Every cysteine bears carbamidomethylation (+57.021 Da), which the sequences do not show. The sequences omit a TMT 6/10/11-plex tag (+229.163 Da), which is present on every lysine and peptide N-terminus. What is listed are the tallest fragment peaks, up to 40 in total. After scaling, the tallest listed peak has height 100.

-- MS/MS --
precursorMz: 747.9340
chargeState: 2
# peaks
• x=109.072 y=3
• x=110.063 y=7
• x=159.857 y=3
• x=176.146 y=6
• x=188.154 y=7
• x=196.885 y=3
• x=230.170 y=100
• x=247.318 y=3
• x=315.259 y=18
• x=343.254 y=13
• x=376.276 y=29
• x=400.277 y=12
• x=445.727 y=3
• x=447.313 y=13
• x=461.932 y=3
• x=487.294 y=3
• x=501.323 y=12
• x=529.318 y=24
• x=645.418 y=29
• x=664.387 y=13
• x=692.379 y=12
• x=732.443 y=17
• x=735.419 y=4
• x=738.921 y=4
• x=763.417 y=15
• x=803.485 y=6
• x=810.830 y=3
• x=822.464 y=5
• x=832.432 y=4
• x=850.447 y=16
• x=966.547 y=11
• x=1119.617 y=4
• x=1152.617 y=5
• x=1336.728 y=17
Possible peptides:
- LGQ(+0.98)YASPTAK (99%)
Mass error: +2.6 ppm
Bond coverage: 8 of 9
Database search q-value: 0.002
Matched peaks: tag ion (230.170), a1 (315.259), b1 (343.254), y1 (376.276), b2 (400.277), y2 (447.313), a3 (501.323), b3 (529.318), y4 (645.418), a4 (664.387), b4 (692.379), y5 (732.443), precursor-H2O 2+ (738.921), b5 (763.417), y6 (803.485), b6-H2O (832.432), b6 (850.447), y7 (966.547), y9 (1152.617)

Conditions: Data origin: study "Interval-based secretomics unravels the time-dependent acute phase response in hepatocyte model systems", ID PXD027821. The sample was prepared from Homo sapiens. Experimental condition: material: secretome (cell culture supernatant). Proteins were digested with trypsin. The instrument in this experiment was Q Exactive.